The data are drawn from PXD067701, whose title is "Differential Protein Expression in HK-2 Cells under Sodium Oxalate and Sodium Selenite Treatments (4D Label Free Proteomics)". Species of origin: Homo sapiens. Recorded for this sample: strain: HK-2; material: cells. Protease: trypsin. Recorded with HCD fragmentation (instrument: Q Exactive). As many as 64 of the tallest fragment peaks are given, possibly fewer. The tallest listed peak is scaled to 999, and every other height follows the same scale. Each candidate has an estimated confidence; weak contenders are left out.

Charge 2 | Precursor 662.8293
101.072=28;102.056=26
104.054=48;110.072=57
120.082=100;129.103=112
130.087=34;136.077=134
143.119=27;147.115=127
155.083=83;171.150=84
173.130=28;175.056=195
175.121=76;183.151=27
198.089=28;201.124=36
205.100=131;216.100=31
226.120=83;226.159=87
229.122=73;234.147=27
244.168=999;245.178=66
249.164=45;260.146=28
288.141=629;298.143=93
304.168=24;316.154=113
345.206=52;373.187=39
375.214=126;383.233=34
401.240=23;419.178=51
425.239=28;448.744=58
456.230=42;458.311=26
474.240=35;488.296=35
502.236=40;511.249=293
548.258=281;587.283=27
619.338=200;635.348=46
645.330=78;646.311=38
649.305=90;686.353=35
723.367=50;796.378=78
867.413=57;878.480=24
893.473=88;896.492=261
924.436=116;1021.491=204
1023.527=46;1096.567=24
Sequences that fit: {"FGVPGAFTPGC[Carbamidomethyl]SK": "99%"}
PTMs: carbamidomethylation on C11
Elemental formula: C60H89N15O17S
Monoisotopic mass: 1323.6282 Da
Error: +12.0 ppm
Explained intensity: 31%
Bond coverage: 9 of 12
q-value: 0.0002
Organism: Homo sapiens
Peptide ends: one end was not made by the enzyme
Order taken from the database: F1-G2, P9-C11
Matched peaks:
* 120.08 = immonium F
* 129.10 = y1-18
* 130.09 = y1-17
* 147.12 = y1
* 205.10 = b2
* 226.12 = internal-PGA
* 234.15 = y2
* 304.17 = b3
* 316.15 = y6-18^2+
* 474.24 = internal-PGAFT
* 502.24 = y10-18^2+
* 511.25 = y10^2+
* 548.26 = y5
* 649.31 = y6
* 796.38 = y7
* 867.41 = y8
* 924.44 = y9
* 1021.49 = y10